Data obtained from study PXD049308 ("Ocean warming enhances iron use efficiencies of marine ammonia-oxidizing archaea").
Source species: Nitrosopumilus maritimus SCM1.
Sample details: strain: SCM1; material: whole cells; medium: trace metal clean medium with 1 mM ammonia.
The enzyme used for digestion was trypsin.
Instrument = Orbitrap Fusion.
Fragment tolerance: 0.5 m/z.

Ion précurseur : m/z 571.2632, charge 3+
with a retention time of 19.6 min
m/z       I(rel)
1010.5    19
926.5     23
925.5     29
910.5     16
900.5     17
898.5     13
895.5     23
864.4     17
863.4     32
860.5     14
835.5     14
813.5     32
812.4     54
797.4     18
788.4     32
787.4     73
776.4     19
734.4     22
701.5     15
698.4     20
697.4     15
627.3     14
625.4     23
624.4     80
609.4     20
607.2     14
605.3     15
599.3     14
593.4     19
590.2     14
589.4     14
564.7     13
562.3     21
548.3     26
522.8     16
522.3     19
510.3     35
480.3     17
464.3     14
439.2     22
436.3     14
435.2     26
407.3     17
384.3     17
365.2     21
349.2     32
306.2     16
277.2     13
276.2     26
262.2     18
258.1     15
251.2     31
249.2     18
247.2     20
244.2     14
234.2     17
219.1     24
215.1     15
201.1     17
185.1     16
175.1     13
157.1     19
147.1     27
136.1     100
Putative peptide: DPNHYANLYNAYEK
How sure: very strong, 99%
Formula: C77H106N20O25
Calculated monoisotopic mass: 1710.7638 Da
Explained intensity: 42%
Bonds covered: 10 of 13
Protein: Pyruvate carboxyltransferase (Nmar_1293, A9A1L0)
Location: 9-22
Species: Nitrosopumilus maritimus
Observed mass: 1710.768 Da
Fragment assignments:
m/z 136.1: Y immonium
m/z 147.1: y1
m/z 185.1: a2
m/z 276.2: y2
m/z 439.2: y3
m/z 464.3: b4
m/z 510.3: y4
m/z 599.3: a5
m/z 624.4: y5
m/z 625.4: y5 13C
m/z 627.3: b5
m/z 698.4: b6
m/z 787.4: y6
m/z 788.4: y6 13C
m/z 812.4: b7
m/z 813.5: b7 13C
m/z 900.5: y7
m/z 925.5: b8